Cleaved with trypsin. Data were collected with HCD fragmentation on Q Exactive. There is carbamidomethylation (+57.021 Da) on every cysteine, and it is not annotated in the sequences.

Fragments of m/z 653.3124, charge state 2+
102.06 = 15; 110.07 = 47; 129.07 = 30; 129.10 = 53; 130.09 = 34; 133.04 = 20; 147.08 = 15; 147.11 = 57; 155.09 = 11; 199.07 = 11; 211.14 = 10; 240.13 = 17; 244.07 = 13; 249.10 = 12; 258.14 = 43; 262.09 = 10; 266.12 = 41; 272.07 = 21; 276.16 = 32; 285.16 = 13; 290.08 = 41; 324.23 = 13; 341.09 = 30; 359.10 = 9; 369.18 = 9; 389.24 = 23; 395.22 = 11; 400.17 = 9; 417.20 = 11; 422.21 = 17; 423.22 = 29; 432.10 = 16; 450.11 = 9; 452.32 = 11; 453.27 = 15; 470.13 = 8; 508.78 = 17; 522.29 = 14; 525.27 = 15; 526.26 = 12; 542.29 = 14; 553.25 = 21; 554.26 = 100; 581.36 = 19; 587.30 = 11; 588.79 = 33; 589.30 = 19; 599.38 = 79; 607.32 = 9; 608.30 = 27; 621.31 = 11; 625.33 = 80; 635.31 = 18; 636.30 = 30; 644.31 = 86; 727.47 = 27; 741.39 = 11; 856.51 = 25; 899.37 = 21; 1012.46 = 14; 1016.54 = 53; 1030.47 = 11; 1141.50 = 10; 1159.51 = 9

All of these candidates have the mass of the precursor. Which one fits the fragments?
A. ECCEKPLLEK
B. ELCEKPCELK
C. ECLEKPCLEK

Choice A, ECCEKPLLEK. b and y ions matched in the spectrum: 13 for A, 4 for B and 9 for C.

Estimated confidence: very strong, 99%
Marked peaks: 102.06 (a1), 129.10 (y1-H2O), 130.09 (y1-NH3), 133.04 (Imm-C(cam)), 147.11 (y1), 211.14 (int(PL)), 258.14 (y2-H2O), 262.09 (a2), 272.07 (b2-H2O), 276.16 (y2), 290.08 (b2), 324.23 (int(PLL)), 389.24 (y3), 432.10 (b3-H2O), 450.11 (b3), 452.32 (int(KPLL)), 453.27 (int(PLLE)), 508.78 (y8^2), 581.36 (y5-H2O), 588.79 (y9^2), 599.38 (y5), 644.31 (p-H2O^2), 727.47 (y6), 856.51 (y7), 899.37 (b7-H2O), 1012.46 (b8-H2O), 1016.54 (y8), 1030.47 (b8), 1141.50 (b9-H2O), 1159.51 (b9)